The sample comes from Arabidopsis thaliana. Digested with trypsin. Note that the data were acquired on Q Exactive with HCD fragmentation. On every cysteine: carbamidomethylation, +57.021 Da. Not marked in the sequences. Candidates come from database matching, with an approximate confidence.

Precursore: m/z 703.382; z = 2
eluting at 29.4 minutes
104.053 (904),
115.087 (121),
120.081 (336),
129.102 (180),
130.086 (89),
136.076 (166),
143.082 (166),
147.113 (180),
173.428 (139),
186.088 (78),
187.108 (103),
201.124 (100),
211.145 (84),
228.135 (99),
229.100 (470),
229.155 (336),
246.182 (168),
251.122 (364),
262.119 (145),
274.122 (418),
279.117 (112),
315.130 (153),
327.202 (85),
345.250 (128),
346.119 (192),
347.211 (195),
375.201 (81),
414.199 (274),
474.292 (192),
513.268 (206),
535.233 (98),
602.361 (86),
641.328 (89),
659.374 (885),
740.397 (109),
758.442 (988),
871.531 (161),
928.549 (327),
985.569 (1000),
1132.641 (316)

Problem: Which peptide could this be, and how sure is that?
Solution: AAMFGGIVGQEVVK
Confidence in the match: confident, 99%
Lower-ranked matches: none

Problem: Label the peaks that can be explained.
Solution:
985.569	y10
758.442	y7
104.053	immonium M
659.374	y6
274.122	b3
251.122	int. MF-CO
120.081	immonium F
229.155	y2-NH3
928.549	y9
1132.641	y11
414.199	int. VGQE
474.292	y4
147.113	y1
129.102	y1-H2O
246.182	y2
143.082	b2
871.531	y8
315.130	int. GQE
262.119	int. FGG
345.250	y3
115.087	a2
279.117	int. MF
228.135	int. GGI
535.233	b6
130.086	y1-NH3
327.202	int. GGIV
375.201	int. FGGI
186.088	int. GQ

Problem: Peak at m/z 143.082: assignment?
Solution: The ion at m/z 143.082 is b2, corresponding to the first 2 residues (AA), charge 1+.

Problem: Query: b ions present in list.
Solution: b2, b3 and b6.